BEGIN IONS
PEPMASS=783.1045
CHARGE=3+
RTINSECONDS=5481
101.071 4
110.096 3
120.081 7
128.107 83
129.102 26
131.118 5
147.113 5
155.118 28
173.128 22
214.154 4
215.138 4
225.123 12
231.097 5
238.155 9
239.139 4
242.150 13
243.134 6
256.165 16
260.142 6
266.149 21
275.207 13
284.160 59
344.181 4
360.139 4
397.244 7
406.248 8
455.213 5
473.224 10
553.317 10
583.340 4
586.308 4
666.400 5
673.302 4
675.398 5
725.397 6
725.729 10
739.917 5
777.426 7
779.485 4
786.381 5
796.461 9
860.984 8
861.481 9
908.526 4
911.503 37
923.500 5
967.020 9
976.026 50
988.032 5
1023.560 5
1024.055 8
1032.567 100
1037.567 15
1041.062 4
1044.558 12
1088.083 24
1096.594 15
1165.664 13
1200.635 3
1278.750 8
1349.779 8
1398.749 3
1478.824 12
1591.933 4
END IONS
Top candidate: [Acetyl]-LQLETEIEALKEELLFMKK, probable
Chemical formula: C107H179N23O33S | Intensity explained: 83% | Cleavages seen: 18 of 18 | Organism: Homo sapiens | Residues the ladder does not order: none
Fragment annotation: {"y1": 147.113, "y2": 275.207, "y3": 406.248, "y4": 553.317, "y5": 666.400, "y6": 779.485, "y7": 908.526, "y8": 1037.567, "y9": 1165.664, "y9²⁺": 583.340, "y10": 1278.750, "y11": 1349.779, "y11²⁺": 675.398, "y12": 1478.824, "y12²⁺": 739.917, "y13²⁺": 796.461, "y14²⁺": 860.984, "y15²⁺": 911.503, "y16²⁺": 976.026, "y17²⁺": 1032.567, "y18²⁺": 1096.594, "b2": 284.160, "b3": 397.244, "y1-H2O": 129.102, "y16-H2O²⁺": 967.020, "y17-H2O²⁺": 1023.560, "y17-NH3²⁺": 1024.055, "y18-NH3²⁺": 1088.083, "b2-H2O": 266.149, "a1": 128.107, "a2": 256.165, "parent-NH3³⁺": 777.426, "QL-CO internal": 214.154, "LE-CO internal": 215.138, "LE-H2O internal": 225.123, "ET internal": 231.097, "QL internal": 242.150, "LE internal": 243.134, "MK internal": 260.142, "LET internal": 344.181, "ETE internal": 360.139, "LETE internal": 473.224, "imm Q": 101.071, "imm F": 120.081, "y14²⁺ iso1": 861.481}

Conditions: Taxon: Homo sapiens. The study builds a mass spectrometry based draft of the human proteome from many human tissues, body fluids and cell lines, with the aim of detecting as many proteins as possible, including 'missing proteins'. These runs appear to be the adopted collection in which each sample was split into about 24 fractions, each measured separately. The proteins underwent trypsin digestion. Which fragmentation method? HCD.